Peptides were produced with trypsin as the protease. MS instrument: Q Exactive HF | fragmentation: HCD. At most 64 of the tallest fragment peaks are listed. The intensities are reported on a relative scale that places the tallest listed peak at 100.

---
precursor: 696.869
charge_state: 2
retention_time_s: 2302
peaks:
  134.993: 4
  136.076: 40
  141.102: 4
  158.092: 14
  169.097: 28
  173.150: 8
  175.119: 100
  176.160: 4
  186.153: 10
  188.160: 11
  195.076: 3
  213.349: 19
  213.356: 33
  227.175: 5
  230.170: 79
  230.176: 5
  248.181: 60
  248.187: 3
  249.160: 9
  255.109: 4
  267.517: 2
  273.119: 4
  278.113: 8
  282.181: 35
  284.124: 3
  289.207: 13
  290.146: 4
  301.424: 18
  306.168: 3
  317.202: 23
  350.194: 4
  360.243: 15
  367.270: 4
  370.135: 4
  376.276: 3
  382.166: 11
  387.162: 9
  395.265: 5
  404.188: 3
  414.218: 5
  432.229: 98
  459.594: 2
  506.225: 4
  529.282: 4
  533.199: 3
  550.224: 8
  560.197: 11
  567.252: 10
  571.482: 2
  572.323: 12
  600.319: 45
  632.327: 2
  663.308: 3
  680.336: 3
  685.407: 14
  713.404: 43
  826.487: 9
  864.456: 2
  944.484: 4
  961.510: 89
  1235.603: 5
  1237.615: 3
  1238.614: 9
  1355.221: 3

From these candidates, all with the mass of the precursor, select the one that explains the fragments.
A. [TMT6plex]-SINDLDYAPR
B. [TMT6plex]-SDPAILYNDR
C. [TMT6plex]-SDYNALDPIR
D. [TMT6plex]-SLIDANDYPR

[TMT6plex]-SDPAILYNDR, listed as B. Matching b and y ions: 2 for A, 13 for B, 4 for C and 2 for D.

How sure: 99%
Peak annotations:
ion	m/z
imm(Y)	136.076
int(PA-CO)	141.102
y1-NH3	158.092
int(PA)	169.097
y1	175.119
int(IL)	227.175
whole tag	230.170
y2-NH3	273.119
int(YN)	278.113
int(PAI)	282.181
int(DPA)	284.124
a1	289.207
y2	290.146
b1	317.202
y3-NH3	387.162
int(PAIL)	395.265
y3	404.188
b2-H2O	414.218
b2	432.229
int(LYND)	506.225
b3	529.282
y4-NH3	550.224
y4	567.252
a4	572.323
b4	600.319
y5-NH3	663.308
y5	680.336
a5	685.407
b5	713.404
b6	826.487
y7	864.456
y8-NH3	944.484
y8	961.510